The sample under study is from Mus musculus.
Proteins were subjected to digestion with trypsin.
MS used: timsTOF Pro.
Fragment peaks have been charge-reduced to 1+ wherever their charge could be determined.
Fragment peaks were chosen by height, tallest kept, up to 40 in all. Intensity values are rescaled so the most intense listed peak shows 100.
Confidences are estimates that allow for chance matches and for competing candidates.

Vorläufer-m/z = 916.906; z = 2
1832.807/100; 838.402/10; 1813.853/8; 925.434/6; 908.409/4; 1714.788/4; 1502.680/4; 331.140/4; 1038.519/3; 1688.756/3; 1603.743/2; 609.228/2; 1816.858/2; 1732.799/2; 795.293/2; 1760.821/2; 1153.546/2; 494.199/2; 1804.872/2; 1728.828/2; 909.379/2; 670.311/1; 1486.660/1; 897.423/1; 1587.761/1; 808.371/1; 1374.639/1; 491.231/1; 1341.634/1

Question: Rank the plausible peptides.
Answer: SGWYDADLSPAGHEEAK (prob. 0.99)

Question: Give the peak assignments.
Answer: 331.140 b3 | 494.199 b4 | 609.228 b5 | 670.311 y6 | 795.293 b7 | 838.402 y8 | 925.434 y9 | 1038.519 y10 | 1153.546 y11 | 1502.680 y14 | 1688.756 y15 | 1832.807 prec

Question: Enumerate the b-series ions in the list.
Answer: b3, b4, b5 and b7.

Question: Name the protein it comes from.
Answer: Phosphoglycerate mutase 1 (Pgam1, Q9DBJ1), residues 23 to 39.

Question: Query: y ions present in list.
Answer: y6, y8, y9, y10, y11, y14 and y15.

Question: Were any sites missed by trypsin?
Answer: Zero.